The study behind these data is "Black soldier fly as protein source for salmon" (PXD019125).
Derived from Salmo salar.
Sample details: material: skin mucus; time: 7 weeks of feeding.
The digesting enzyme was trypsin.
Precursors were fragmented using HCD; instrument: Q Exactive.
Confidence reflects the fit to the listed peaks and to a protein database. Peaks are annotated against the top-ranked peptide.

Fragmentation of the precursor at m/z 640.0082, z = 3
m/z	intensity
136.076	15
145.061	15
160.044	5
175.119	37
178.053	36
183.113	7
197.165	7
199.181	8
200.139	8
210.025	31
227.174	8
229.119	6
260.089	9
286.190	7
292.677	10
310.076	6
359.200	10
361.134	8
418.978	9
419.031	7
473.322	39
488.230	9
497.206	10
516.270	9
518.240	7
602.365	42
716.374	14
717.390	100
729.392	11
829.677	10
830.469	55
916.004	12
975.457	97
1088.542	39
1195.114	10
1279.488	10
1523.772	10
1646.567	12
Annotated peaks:
y1 +R	175.119
y4 +GLK	473.322
y5 +E	602.365
y6 +D	717.390
y6(2+)	359.200
y7 +L	830.469
y16(2+)	916.004
b2 +SG	145.061
b3 +D	260.089
b4 +T	361.134
b7 +VRL	729.392
b9 +MD	975.457
b9(2+)	488.230
b10 +L	1088.542
y2-NH3	286.190
y3-NH3(2+)	200.139
y5-H2O(2+)	292.677
internal-LL-CO	199.181
internal-LL	227.174
internal-DL	229.119
Rank 1: SGDTVRLMDLLDEGLKR (0.99)
Error: +2.0 ppm; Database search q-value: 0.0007; Precursor neutral mass: 1917.003 Da; Residues the ladder does not order: V5-L7, M8-D9, G14-K16